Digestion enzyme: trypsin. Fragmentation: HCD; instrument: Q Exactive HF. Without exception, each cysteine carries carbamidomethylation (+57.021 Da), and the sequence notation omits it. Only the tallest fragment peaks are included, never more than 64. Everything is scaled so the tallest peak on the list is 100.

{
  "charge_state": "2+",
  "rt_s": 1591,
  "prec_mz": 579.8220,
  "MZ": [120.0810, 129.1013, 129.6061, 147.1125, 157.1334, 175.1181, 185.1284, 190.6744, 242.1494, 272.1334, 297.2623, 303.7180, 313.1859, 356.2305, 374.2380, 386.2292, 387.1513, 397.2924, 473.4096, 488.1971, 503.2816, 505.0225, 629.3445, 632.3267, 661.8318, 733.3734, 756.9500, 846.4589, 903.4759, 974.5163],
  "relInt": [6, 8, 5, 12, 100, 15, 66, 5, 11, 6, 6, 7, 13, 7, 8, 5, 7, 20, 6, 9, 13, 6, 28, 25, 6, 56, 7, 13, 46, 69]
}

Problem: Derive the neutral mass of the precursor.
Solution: (m/z − 1.00728) × 2 = 1157.629 Da.

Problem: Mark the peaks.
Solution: 147.1125 = y1 +K, 374.2380 = y3 +QV, 503.2816 = y4 +E, 632.3267 = y5 +E, 733.3734 = y6 +T, 846.4589 = y7 +L, 903.4759 = y8 +G, 974.5163 = y9 +A, 185.1284 = b2 +AL, 313.1859 = b4 +AG, 129.1013 = y1-H2O, 356.2305 = y3-H2O, 157.1334 = a2, 242.1494 = internal LAG, 387.1513 = internal EEQ, 488.1971 = internal TEEQ

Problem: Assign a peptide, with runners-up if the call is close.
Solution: ALAGLTEEQVK
Est. probability: 0.99
Competing matches: nothing close

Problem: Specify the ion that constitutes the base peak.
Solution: You are looking at a2 at m/z 157.1334, which corresponds to the first 2 residues (AL), charge 1+, minus CO.

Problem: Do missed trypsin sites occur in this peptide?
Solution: Count: 0.

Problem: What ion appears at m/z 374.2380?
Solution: The peak at m/z 374.2380 is the ion y3, which here means the last 3 residues (QVK), charge 1+.